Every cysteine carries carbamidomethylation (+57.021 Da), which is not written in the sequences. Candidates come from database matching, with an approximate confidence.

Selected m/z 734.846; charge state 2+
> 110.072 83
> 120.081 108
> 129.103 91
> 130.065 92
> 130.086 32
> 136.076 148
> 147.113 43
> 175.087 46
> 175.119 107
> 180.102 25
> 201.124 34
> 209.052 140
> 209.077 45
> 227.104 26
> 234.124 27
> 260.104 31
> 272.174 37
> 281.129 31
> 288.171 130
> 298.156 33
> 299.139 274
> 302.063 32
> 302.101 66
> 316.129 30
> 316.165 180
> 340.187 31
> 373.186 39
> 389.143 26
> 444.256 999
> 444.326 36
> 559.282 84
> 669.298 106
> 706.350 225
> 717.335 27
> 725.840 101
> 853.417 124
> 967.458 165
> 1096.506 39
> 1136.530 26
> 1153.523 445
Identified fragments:
ion	m/z
y_1	175.119
y_4	444.256
y_5	559.282
y_6	706.350
y_7	853.417
y_8	967.458
y_9	1096.506
y_10	1153.523
b_2	316.165
b_3	373.186
y_11-H2O²⁺	669.298
b_2-H2O	298.156
a_2	288.171
p-H2O²⁺	725.840
internal W[+15.9949]G	260.104
internal W[+15.9949]GE	389.143
Imm-F	120.081
Match: LW[+15.9949]GENFFDPATR [likely, 70%]
Precursor neutral mass: 1467.677 Da

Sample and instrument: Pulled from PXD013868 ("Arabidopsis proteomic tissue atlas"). Biological source: Arabidopsis thaliana. Digested with trypsin. Run on Q Exactive HF, fragmented with HCD.